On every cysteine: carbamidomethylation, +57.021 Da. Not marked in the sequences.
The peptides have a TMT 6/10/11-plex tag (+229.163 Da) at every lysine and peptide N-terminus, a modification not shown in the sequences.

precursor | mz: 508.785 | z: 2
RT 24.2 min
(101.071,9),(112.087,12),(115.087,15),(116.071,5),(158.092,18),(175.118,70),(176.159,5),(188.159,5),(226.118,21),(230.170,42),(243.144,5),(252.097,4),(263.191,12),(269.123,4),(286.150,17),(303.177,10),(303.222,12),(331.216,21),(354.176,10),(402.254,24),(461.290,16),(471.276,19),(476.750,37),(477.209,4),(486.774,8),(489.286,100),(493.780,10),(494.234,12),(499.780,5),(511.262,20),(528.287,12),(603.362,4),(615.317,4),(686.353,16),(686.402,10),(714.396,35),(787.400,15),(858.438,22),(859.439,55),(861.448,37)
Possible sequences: {"TASPQQR": "secure, 99%"}
Modifications: only the fixed ones | Theoretical neutral mass: 1015.5613 Da | Intensity explained: 66% | Cleavages seen: 5 of 6 | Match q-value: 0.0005 | Source protein: CCR4-NOT transcription complex subunit 1 (Cnot1, Q6ZQ08) | Protein positions: 1478-1484 | Species: Mus musculus | Measured neutral mass: 1015.555 Da
Fragment assignments:
(101.071,9) = immonium Q,(112.087,12) = immonium R-NH3,(115.087,15) = unknown,(116.071,5) = unknown,(158.092,18) = y1-NH3,(175.118,70) = y1,(176.159,5) = unknown,(188.159,5) = unknown,(226.118,21) = int(PQ),(230.170,42) = intact tag,(243.144,5) = unknown,(252.097,4) = unknown,(263.191,12) = unknown,(269.123,4) = unknown,(286.150,17) = y2-NH3,(303.177,10) = y2,(303.222,12) = a1,(331.216,21) = b1,(354.176,10) = int(PQQ),(402.254,24) = b2,(461.290,16) = a3,(471.276,19) = b3-H2O,(476.750,37) = unknown,(477.209,4) = unknown,(486.774,8) = unknown,(489.286,100) = b3,(493.780,10) = unknown,(494.234,12) = unknown,(499.780,5) = precursor-H2O++,(511.262,20) = y4-NH3,(528.287,12) = y4,(603.362,4) = unknown,(615.317,4) = y5,(686.353,16) = y6,(686.402,10) = a5,(714.396,35) = b5,(787.400,15) = unknown,(858.438,22) = unknown,(859.439,55) = unknown,(861.448,37) = unknown

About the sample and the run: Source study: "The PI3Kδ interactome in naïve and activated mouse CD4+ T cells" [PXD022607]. This sample is of Mus musculus origin. Sample conditions: material: CD4+ T cell blasts; extract: streptavidin affinity purification; mixed: p110δ-AviTag vs control pull-down, unstimulated vs TCR-stimulated. Peptides were generated by digestion with trypsin. Spectra were recorded on Q Exactive Plus using HCD fragmentation.